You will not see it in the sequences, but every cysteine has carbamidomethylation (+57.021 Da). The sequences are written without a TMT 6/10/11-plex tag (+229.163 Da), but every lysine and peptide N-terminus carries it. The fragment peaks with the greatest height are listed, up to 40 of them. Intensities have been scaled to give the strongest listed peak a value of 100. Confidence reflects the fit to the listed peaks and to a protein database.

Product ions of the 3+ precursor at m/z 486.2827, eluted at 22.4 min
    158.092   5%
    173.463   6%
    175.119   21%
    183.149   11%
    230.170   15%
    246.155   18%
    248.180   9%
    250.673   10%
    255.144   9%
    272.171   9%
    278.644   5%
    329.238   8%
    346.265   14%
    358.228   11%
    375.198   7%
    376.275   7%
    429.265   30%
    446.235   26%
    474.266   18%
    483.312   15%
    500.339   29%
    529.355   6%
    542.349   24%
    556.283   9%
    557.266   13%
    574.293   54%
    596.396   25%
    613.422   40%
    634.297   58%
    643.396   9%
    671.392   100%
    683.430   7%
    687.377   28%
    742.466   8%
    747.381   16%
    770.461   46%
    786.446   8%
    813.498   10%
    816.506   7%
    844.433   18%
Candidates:
* QALEVIQAEAR (very strong, 99%)
Modified residues: only the fixed ones | Molecular formula: C60[13C]4H110N17[15N]O20 | Error: +1.0 ppm | Cleavages seen: 10 of 10 | Protein match: MICOS complex subunit MIC60 (CTHT_0073820, G0SHY5) | Position in protein: 674-684 | Precursor neutral mass: 1455.826 Da | Residues whose order the peaks leave open: none
Peak identities: 175.119 (y1) | 246.155 (y2) | 375.198 (y3) | 446.235 (y4) | 574.293 (y5) | 687.377 (y6) | 786.446 (y7) | 358.228 (b1) | 429.265 (b2) | 542.349 (b3) | 671.392 (b4) | 770.461 (b5) | 158.092 (y1-NH3) | 556.283 (y5-H2O) | 557.266 (y5-NH3) | 278.644 (y5-H2O 2+) | 643.396 (a4) | 742.466 (a5) | 230.170 (tag ion)

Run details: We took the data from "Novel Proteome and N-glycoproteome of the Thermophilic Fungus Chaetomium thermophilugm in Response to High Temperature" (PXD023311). Sample source (organism): Thermochaetoides thermophila. Recorded for this sample: strain: CGMCC 3.17990; material: mycelium; medium: CCM medium; time: 3 days growth; temperature: 30, 50 and 55 °C mixed in one TMT set; fraction: 15. Digestion enzyme: trypsin. Fragmentation was carried out by HCD, with Q Exactive Plus as the instrument.